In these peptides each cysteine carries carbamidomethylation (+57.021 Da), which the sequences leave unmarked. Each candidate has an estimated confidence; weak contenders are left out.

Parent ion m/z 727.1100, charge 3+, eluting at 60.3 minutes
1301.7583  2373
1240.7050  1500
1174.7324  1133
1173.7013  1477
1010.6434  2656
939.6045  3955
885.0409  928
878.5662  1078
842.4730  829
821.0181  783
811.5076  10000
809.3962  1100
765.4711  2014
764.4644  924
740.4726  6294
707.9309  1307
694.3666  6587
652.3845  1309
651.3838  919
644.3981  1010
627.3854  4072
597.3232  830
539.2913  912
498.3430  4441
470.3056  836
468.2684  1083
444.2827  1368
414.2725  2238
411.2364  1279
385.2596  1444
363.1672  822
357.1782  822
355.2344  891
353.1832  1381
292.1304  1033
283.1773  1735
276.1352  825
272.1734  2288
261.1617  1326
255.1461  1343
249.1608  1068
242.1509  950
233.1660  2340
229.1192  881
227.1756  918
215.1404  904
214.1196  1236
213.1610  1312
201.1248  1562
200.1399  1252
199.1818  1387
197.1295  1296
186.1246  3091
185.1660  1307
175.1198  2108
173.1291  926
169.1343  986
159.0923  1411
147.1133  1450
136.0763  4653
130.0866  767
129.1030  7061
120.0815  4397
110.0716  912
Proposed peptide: PGKQQLLIGAYAKALEIIPR (0.90)
Modified residues: none; Mass error: +8.9 ppm; Backbone bonds with an ion: 16 of 19; Protein: T-complex protein 1 subunit eta (CCT7, Q99832); Species: Homo sapiens; Measured neutral mass: 2178.308 Da; Order not fixed by the main ion series: P1-K3, G9-A10
Assigned peaks: 136.08 = imm. Y; 175.12 = y1; 186.12 = internal-GK; 199.18 = internal-LL-CO; 200.14 = internal-AK; 227.18 = internal-LL; 242.15 = internal-QL; 255.15 = y2-NH3; 272.17 = y2; 283.18 = b3; 292.13 = internal-GAY; 355.23 = internal-QLL; 363.17 = internal-GAYA; 385.26 = y3; 411.24 = b4; 470.31 = y8(2+); 498.34 = y4; 539.29 = b5; 627.39 = y5; 651.38 = y12(2+); 652.38 = b6; 707.93 = y13(2+); 740.47 = y6; 764.46 = y14(2+); 765.47 = b7; 811.51 = y7; 821.02 = y15(2+); 878.57 = b8; 885.04 = y16(2+); 939.60 = y8; 1010.64 = y9; 1173.70 = y10; 1240.71 = b12; 1301.76 = y12

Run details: Origin (species): Homo sapiens. For these spectra the fragmentation method was HCD.